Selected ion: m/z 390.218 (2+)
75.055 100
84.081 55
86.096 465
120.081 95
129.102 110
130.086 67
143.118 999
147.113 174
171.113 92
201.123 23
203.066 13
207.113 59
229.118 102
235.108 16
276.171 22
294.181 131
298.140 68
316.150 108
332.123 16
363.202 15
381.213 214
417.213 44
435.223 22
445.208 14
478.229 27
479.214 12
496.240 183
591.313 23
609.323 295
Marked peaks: y_1+ (147.113), y_2+ (294.181), y_3+ (381.213), y_4+ (496.240), y_5+ (609.323), b_2+ (171.113), y_1-H2O+ (129.102), y_1-NH3+ (130.086), y_2-H2O+ (276.171), y_3-H2O+ (363.202), y_4-H2O+ (478.229), y_4-NH3+ (479.214), y_5-H2O+ (591.313), a_2+ (143.118), int. ID-CO (201.123), int. DS (203.066), int. SF-CO (207.113), int. ID (229.118), int. SF (235.108), int. IDS-H2O (298.140), int. IDS (316.150), imm K-NH3 (84.081), imm L/I (86.096), imm F (120.081)
Ranked matches: {"GIIDSFK": "98%"}
Modifications: none | Chemical formula: C36H58N8O11 | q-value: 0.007 | Precursor neutral mass: 778.421 Da | Residues whose order the peaks leave open: G1-I2

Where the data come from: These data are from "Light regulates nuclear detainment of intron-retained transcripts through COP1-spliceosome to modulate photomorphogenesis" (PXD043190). Taxon: Arabidopsis thaliana. Sample details: genotype: DCS3 overexpression (HA tag); treatment: immunoprecipitation bait DCS3 (HA tag). The protease used was trypsin. Acquisition: HCD on Orbitrap Fusion.